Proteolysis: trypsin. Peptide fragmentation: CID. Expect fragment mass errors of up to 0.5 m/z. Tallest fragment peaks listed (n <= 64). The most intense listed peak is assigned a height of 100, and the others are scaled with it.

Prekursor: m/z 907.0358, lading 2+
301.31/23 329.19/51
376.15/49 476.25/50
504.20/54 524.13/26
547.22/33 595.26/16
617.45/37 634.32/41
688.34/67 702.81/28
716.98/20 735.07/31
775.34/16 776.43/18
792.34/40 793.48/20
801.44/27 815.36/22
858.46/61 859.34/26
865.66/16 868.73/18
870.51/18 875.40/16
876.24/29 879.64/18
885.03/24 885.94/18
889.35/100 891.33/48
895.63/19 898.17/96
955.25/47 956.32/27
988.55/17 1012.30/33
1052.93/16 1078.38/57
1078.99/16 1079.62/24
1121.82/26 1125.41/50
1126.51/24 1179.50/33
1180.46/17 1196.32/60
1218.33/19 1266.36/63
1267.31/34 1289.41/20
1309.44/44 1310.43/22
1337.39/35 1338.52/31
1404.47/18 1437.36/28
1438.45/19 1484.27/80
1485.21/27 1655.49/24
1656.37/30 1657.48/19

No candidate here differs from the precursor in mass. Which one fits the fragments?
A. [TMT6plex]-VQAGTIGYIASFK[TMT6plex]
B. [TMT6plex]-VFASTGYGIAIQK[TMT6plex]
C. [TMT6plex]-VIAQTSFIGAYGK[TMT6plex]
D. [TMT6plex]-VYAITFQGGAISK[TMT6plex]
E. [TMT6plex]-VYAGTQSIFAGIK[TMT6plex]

Option B: [TMT6plex]-VFASTGYGIAIQK[TMT6plex]. Matched b and y ions by option: 4 for A, 23 for B, 4 for C, 6 for D and 8 for E.

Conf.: 99%
Annotated peaks: 376.15: y1 | 504.20: y2 | 617.45: y3 | 688.34: y4 | 801.44: y5 | 858.46: y6 | 1078.38: y8 | 1179.50: y9 | 1266.36: y10 | 1337.39: y11 | 329.19: b1 | 476.25: b2 | 547.22: b3 | 634.32: b4 | 735.07: b5 | 792.34: b6 | 955.25: b7 | 1012.30: b8 | 1125.41: b9 | 1196.32: b10 | 1309.44: b11 | 898.17: parent-18(2+) | 793.48: b6 isotope | 859.34: y6 isotope | 956.32: b7 isotope | 1126.51: b9 isotope | 1180.46: y9 isotope | 1267.31: y10 isotope | 1310.43: b11 isotope | 1338.52: y11 isotope